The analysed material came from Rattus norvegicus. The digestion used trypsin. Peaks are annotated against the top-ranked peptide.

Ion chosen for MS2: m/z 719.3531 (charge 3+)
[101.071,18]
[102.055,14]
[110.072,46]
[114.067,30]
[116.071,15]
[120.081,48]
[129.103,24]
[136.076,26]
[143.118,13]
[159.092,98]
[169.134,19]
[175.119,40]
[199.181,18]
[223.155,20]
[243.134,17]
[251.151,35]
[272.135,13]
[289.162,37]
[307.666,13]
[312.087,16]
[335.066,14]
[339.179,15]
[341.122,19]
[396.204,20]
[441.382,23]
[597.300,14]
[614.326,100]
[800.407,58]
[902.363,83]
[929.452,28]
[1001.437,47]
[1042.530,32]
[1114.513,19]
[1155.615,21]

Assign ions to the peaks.
102.06 (immonium E), 110.07 (immonium H), 136.08 (immonium Y), 159.09 (immonium W), 175.12 (y1), 223.16 (a2), 243.13 (int(LE)), 251.15 (b2), 272.14 (y2-NH3), 289.16 (y2), 307.67 (y5++), 396.20 (b3-H2O), 597.30 (y5-NH3), 614.33 (y5), 800.41 (y6), 902.36 (b8), 929.45 (y7), 1001.44 (b9), 1042.53 (y8), 1114.51 (b10), 1155.62 (y9)

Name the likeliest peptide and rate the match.
- HLYSGDNDVILEWPVENR (very strong)

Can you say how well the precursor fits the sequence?
The calculated m/z comes out at 719.3518, for an error of +1.9 ppm.

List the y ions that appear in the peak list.
y1, y2, y5, y6, y7, y8 and y9.

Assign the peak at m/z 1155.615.
For m/z 1155.615, the assignment is y9: the last 9 residues (ILEWPVENR), charge 1+.